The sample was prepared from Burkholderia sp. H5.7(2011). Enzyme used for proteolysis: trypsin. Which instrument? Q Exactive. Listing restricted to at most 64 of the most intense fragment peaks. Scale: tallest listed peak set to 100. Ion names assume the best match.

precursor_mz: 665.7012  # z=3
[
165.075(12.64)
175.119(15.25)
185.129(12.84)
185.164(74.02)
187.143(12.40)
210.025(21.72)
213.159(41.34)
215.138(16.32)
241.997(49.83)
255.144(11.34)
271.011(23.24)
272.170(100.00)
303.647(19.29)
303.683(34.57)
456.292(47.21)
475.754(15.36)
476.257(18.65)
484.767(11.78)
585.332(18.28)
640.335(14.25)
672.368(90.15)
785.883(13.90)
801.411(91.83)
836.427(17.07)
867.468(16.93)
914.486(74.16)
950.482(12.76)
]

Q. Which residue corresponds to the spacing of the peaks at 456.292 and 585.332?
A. It works out to 129.040, which fits glutamate (E) (residue mass 129.043).

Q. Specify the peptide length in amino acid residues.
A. Residues: 18.

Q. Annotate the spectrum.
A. 175.119 -> y1, 272.170 -> y2, 456.292 -> y4, 585.332 -> y5, 672.368 -> y6, 801.411 -> y7, 914.486 -> y8, 185.129 -> b2, 640.335 -> b6, 867.468 -> b8, 255.144 -> y2-NH3, 187.143 -> IT-CO internal, 215.138 -> IT internal

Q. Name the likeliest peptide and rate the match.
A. ALQQQANITLIESEAIPR (prob. 99%)

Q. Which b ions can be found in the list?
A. b2, b6 and b8.